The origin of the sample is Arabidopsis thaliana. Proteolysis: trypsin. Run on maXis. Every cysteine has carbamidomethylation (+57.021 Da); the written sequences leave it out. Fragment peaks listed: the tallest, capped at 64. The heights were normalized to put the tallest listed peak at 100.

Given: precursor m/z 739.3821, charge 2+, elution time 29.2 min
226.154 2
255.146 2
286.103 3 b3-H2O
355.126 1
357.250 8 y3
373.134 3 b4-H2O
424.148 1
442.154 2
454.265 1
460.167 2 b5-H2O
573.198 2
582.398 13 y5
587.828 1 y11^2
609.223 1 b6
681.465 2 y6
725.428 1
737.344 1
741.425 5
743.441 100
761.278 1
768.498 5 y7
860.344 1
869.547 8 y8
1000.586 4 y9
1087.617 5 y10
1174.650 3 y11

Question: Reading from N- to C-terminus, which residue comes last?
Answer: K = lysine.

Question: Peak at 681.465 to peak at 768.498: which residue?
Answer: gap=87.033; residue=serine (S); residue mass=87.032

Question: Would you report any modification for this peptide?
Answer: None.

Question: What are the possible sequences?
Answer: DSTSSMTSVPKPLK (0.99)

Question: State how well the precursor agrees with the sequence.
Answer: Error in ppm: +0.2 (calculated m/z 739.3820).